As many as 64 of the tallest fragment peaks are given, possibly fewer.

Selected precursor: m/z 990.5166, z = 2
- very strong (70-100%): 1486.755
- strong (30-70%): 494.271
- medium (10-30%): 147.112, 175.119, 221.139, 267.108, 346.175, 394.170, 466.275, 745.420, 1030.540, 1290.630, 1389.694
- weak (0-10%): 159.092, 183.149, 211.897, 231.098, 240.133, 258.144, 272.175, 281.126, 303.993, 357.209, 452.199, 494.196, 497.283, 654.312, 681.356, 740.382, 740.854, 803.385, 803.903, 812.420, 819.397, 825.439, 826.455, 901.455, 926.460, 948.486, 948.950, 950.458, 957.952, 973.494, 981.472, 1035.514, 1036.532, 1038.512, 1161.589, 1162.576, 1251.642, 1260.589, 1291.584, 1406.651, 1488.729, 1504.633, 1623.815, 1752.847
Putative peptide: KVEHPVEMGLDLEQSLR
Estimated confidence: 99%
Modified residues: none
Elemental formula: C85H142N24O28S
Monoisotopic mass: 1979.0146 Da
Precursor mass error: +2.0 ppm
Source protein: Schlafen family member 11 (SLFN11, Q7Z7L1)
Position in protein: 66-82
Organism: Homo sapiens
What each peak is: 175.12 y1; 267.11 int. EH; 357.21 b3; 466.28 a4; 494.27 b4; 745.42 y6; 803.39 b14²⁺; 803.90 y14-NH3²⁺; 812.42 y14²⁺; 926.46 y16²⁺; 950.46 b8; 1030.54 y9; 1161.59 y10; 1290.63 y11; 1389.69 y12; 1486.76 y13; 1623.82 y14; 1752.85 y15

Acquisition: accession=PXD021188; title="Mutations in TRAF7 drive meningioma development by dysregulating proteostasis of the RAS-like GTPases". Sample species: Homo sapiens. Experimental condition: material: primary meningeal cells; extract: tryptic digest, total proteome. The protease used was trypsin. Recorded on Q Exactive HF.